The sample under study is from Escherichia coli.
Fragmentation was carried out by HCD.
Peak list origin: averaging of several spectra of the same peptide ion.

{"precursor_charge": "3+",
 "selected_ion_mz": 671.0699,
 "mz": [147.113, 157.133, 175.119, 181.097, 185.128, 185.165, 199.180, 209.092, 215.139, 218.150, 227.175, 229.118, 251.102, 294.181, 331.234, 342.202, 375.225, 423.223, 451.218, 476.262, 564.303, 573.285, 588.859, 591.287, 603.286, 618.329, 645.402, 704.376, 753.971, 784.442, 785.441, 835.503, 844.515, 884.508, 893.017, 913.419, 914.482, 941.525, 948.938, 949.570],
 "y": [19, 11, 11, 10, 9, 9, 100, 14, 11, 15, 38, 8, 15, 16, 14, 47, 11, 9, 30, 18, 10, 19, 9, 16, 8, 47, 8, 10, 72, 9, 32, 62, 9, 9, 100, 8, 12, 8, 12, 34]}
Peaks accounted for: 147.113 (y1); 157.133 (internal IA-CO); 185.128 (internal IA); 199.180 (a2); 218.150 (y2); 227.175 (b2); 229.118 (internal LD); 331.234 (y3); 342.202 (b3); 753.971 (y14²⁺); 835.503 (y15²⁺); 844.515 (y8); 884.508 (y16-NH3²⁺); 893.017 (y16²⁺)
First choice: ILDYPARPLKTGLLEIAK - strong, 90%
Bonds covered: 7 of 17
Residues the ladder does not order: P5-K10, T11-E15